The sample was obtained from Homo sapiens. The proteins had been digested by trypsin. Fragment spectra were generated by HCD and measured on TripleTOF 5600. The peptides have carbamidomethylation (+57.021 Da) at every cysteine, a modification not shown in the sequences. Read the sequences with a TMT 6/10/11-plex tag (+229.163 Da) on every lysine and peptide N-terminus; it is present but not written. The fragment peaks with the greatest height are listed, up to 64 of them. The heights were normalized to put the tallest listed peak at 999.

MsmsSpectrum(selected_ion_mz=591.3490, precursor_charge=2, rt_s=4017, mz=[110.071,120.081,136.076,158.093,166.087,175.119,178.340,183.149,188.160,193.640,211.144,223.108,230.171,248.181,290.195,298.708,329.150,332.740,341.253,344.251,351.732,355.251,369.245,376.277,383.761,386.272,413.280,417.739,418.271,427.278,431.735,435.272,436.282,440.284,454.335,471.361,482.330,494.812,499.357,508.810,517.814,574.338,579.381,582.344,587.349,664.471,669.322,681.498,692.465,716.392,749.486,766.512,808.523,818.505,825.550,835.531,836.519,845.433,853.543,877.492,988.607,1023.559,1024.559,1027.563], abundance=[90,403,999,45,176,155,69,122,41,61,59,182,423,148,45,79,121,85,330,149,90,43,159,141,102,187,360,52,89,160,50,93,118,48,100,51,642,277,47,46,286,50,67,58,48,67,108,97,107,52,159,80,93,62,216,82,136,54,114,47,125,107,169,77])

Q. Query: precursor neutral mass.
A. Multiplying (m/z − 1.00728) by 2 gives a neutral mass of 1180.683 Da.

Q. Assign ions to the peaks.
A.
- y1+ +F, 166.087
- y2+ +Y, 329.150
- b1+ +R, 386.272
- b2+ +L, 499.357
- b4++ +PI, 355.251
- b5+ +G, 766.512
- b5++, 383.761
- b6+ +S, 853.543
- b6++, 427.278
- b7++ +Y, 508.810
- b2-NH3+, 482.330
- b3-NH3+, 579.381
- b4-NH3+, 692.465
- b5-NH3+, 749.486
- b6-H2O+, 835.531
- b6-NH3+, 836.519
- b6-H2O++, 418.271
- a2+, 471.361
- a6+, 825.550
- precursor-H2O++, 582.344
- int. LP-CO, 183.149
- int. LP, 211.144
- imm(F), 120.081
- imm(Y), 136.076
- whole tag, 230.171

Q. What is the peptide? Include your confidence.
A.
1. RLPIGSYF (0.99)

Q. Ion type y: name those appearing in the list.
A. y1 and y2.

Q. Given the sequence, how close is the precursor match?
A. The error is +2.3 ppm, given a calculated m/z of 591.3476.

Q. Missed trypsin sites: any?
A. The sequence shows 1: after R1.